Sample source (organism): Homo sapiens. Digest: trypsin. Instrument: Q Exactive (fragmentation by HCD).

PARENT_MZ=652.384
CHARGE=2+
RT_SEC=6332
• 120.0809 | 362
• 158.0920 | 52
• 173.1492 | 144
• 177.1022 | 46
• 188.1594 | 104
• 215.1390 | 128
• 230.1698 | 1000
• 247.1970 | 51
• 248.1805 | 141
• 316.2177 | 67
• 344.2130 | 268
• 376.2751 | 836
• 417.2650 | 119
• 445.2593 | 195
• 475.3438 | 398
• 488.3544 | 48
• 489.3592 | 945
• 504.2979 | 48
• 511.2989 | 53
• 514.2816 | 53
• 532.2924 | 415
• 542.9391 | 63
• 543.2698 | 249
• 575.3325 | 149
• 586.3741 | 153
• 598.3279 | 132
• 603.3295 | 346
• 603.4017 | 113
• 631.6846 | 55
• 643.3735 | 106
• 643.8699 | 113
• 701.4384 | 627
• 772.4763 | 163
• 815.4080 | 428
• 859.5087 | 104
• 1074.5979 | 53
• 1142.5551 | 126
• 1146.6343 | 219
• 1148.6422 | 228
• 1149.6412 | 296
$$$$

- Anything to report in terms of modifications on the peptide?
  Yes, it has a TMT 6/10/11-plex tag on the N-terminus and a TMT 6/10/11-plex tag on K8.

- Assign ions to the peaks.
  * 376.28 = y1 +K[+229.1629]
* 489.36 = y2 +L
* 701.44 = y4 +PD
* 772.48 = y5 +A
* 859.51 = y6 +S
* 344.21 = b1 +[+229.1629]-N
* 445.26 = b2 +T
* 532.29 = b3 +S
* 603.33 = b4 +A
* 815.41 = b6 +PD
* 586.37 = y3-H2O
* 514.28 = b3-H2O
* 316.22 = a1
* 417.27 = a2
* 504.30 = a3
* 575.33 = a4
* 643.37 = parent-H2O^2
* 643.87 = parent-NH3^2
* 230.17 = cleaved tag

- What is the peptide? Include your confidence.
  [+229.1629]-NTSAPDLK[+229.1629] (firm, 99%)

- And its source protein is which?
  Microtubule-associated protein 4 (MAP4, P27816), residues 926 to 933.

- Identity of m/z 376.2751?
  The ion y1 gives the peak at m/z 376.2751; it corresponds to the last residue (K), charge 1+.

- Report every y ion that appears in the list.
  y1, y2, y4, y5 and y6.

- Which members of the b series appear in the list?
  b1, b2, b3, b4 and b6.